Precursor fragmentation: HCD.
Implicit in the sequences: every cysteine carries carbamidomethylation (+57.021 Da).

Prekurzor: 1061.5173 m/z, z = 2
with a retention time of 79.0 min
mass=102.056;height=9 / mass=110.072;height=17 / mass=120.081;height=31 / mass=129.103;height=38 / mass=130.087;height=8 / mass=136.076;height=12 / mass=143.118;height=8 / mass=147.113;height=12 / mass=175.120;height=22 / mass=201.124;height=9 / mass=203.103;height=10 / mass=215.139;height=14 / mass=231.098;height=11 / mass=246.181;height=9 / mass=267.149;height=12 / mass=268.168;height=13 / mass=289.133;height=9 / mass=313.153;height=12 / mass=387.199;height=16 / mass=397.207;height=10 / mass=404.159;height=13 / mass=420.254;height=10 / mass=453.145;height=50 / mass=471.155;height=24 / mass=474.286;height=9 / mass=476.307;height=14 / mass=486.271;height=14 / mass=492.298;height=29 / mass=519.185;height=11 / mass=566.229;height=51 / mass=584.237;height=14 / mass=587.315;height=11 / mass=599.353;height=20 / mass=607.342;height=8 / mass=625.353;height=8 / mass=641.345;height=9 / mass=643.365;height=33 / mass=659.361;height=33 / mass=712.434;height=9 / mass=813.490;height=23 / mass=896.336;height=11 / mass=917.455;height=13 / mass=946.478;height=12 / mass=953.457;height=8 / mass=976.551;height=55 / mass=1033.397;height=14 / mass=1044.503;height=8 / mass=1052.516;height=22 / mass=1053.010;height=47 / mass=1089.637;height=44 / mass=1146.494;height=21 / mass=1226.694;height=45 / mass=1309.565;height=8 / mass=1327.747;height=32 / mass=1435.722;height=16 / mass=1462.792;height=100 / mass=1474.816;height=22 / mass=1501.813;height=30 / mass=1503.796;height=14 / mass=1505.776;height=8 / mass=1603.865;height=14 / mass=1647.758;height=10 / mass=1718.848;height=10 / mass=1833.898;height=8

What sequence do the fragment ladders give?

The uncharged mass of the precursor at m/z 1061.5173 (2+) is 2121.020 Da.

Series: y; read from: C-terminus; start: water plus a proton (19.018):
y2 231.098: +212.080 = possibly D + P
y3 387.199: +156.101 = R
y4 486.271: +99.072 = V
y5 599.353: +113.082 = L/I
y6 712.434: +113.081 = L/I
y7 813.490: +101.056 = T
y8 976.551: +163.061 = Y
y9 1089.637: +113.086 = L/I
y10 1226.694: +137.057 = H
y11 1327.747: +101.053 = T
y12 1474.816: +147.069 = F
y13 1603.865: +129.049 = E
Remainder from the last y ion to MH+: 518.16 = a gap, left open

The b ions, taken from the N-terminus, build up from a proton (1.007):
b2 289.133: +288.126 = possibly C(+57.02) + K
b3 404.159: +115.026 = D
b4 519.185: +115.026 = D
b? 896.336: +377.151 = a gap, left open
b? 1033.397: +137.061 = H
b? 1146.494: +113.097 = L/I
b? 1309.565: +163.071 = Y

The steps fix {288.126}DDEFTHLYTLLVR{212.080}, where a mass stands for residues that they leave open. Any L could be I.

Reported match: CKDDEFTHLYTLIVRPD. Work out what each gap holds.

288.126 = C[+57.0215]K (calculated 288.126)
212.080 = PD (calculated 212.080)
The whole peptide comes to 2121.020 Da, against 2121.020 measured.

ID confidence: firm
What each peak is:
mz,ion
231.098,y2
387.199,y3
486.271,y4
599.353,y5
712.434,y6
813.490,y7
976.551,y8
1089.637,y9
1226.694,y10
1327.747,y11
1474.816,y12
1603.865,y13
1718.848,y14
1833.898,y15
917.455,y15++
289.133,b2
404.159,b3
519.185,b4
896.336,b7
1033.397,b8
1146.494,b9
1309.565,b10
946.478,b15++
1052.516,prec-H2O++
1053.010,prec-NH3++
215.139,int TL
102.056,Imm-E
110.072,Imm-H
120.081,Imm-F
136.076,Imm-Y